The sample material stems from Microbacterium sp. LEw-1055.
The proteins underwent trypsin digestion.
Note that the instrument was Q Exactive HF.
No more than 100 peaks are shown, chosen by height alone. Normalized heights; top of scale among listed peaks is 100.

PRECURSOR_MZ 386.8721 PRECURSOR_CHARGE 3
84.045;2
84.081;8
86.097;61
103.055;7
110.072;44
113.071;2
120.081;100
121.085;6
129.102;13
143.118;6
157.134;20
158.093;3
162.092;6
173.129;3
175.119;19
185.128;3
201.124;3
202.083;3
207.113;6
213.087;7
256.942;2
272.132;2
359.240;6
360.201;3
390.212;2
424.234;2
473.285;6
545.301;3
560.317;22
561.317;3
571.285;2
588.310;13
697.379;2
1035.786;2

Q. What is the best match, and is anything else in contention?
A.
1. FSGGLHSIANR: 0.99

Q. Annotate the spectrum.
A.
L/I immonium	86.10
H immonium	110.07
F immonium	120.08
F immonium M+1	121.09
IA-CO internal	157.13
y1-NH3	158.09
SI-CO internal	173.13
y1	175.12
IA internal	185.13
SI internal	201.12
SGG internal	202.08
a2	207.11
y3	360.20
y4	473.29
y5	560.32
y5 M+1	561.32
y6	697.38

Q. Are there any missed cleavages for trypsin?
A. No missed cleavages.

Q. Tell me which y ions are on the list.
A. y1, y3, y4, y5 and y6.

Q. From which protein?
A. Probable cell division protein WhiA (whiA, A0A2T7WJK1, Microbacterium testaceum), residues 32 to 42.

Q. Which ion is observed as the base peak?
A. m/z: 120.081 | Ion: F immonium | Description: the immonium ion of phenylalanine